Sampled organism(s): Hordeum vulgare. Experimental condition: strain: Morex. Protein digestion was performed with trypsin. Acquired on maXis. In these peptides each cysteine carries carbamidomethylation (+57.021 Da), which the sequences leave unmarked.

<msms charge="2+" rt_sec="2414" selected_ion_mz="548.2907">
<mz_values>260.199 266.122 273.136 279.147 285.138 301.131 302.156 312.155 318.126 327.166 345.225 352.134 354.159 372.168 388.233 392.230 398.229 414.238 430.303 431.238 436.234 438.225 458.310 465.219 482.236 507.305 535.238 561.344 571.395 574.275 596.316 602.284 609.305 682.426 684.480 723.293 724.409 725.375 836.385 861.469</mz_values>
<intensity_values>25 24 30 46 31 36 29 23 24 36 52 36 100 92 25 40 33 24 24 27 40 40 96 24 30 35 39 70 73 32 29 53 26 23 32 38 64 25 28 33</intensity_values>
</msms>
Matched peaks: 260.199 is y2 | 302.156 is int(MGL) | 352.134 is int(YMG) | 354.159 is b3-18 | 372.168 is b3 | 430.303 is y4 | 431.238 is y7^2 | 465.219 is int(YMGL) | 535.238 is b4 | 561.344 is y5 | 723.293 is b6 | 724.409 is y6 | 836.385 is b7 | 861.469 is y7
Matches: {"SFHYMGLLK": 0.99}
Chemical formula: C52H78N12O12S | Share of listed intensity explained: 40% | Bond coverage: 6 of 8 | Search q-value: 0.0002 | Neutral mass: 1094.567 Da